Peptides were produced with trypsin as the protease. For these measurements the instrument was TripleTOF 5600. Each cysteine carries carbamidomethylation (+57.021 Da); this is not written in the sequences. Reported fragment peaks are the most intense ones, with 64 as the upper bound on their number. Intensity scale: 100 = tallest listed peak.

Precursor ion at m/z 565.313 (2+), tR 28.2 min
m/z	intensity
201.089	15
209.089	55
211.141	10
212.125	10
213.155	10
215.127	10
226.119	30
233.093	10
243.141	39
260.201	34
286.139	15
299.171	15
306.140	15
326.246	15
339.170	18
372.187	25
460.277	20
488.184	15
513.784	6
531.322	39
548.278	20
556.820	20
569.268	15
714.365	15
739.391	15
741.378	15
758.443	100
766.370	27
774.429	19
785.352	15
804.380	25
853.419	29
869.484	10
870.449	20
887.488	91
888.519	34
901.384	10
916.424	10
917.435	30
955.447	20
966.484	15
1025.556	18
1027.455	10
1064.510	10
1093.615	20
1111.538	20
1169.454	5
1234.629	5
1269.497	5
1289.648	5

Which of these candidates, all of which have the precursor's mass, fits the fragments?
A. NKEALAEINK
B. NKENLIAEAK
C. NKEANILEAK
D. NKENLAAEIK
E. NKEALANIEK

Best fit: D

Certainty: 0.99
Labelled peaks:
- 758.443: y7
- 887.488: y8
- 243.141: b2
- 531.322: y5
- 260.201: y2
- 226.119: b2-NH3
- 853.419: b8-NH3
- 372.187: b3
- 460.277: y4
- 870.449: b8
- 299.171: int NLA
- 201.089: int AE
- 741.378: b7
- 966.484: b9-NH3
- 869.484: y8-H2O